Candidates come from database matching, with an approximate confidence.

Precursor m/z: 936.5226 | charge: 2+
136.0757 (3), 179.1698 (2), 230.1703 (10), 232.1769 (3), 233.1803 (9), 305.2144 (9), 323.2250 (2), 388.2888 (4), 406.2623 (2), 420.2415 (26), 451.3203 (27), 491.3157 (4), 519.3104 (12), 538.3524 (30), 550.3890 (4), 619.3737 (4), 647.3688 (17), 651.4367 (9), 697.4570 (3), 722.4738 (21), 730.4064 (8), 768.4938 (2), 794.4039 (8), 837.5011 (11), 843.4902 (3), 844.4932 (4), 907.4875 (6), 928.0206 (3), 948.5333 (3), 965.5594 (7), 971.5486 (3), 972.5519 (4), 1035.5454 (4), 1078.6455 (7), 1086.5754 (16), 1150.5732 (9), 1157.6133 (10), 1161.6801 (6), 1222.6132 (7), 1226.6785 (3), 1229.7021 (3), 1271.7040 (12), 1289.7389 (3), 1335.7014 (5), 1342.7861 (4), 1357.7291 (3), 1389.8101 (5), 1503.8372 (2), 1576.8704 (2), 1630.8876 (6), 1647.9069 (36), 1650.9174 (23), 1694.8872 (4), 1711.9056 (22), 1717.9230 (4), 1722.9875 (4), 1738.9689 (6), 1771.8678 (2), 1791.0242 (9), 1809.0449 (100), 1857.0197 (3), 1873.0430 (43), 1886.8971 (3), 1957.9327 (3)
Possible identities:
#1 [+304.2071]-DVQM[+15.9949]LQDAISK[+304.2071] [almost certain, 99%]
Chemical formula: C68[13C]14H140N16[15N]4O26S
Calculated monoisotopic mass: 1871.0319 Da
Mass error: -0.7 ppm
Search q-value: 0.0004
Protein: Hsp90 co-chaperone Cdc37 (CDC37, A0A9F2QZ59)
Protein's organism: Python bivittatus
Observed mass: 1871.031 Da
Fragment matches: 451.3203 [y1+] | 538.3524 [y2+] | 651.4367 [y3+] | 722.4738 [y4+] | 837.5011 [y5+] | 965.5594 [y6+] | 1078.6455 [y7+] | 420.2415 [b1+] | 519.3104 [b2+] | 647.3688 [b3+] | 794.4039 [b4+] | 907.4875 [b5+] | 1035.5454 [b6+] | 1150.5732 [b7+] | 948.5333 [y6-NH3+] | 1161.6801 [y8-CH4SO+] | 1289.7389 [y9-CH4SO+] | 730.4064 [b4-CH4SO+] | 843.4902 [b5-CH4SO+] | 971.5486 [b6-CH4SO+] | 1086.5754 [b7-CH4SO+] | 1157.6133 [b8-CH4SO+] | 1357.7291 [b10-CH4SO+] | 491.3157 [a2+] | 619.3737 [a3+] | 305.2144 [tag ion]

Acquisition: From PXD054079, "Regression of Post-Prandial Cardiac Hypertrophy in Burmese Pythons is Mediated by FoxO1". Sample origin: Python bivittatus. Sample details: material: heart ventricle tissue; mixed: pooled feeding timepoints (TMT multiplex). The digest was prepared with trypsin. Instrument: Q Exactive HF-X. Fragments with a clear isotope pattern were recalculated as singly charged ions.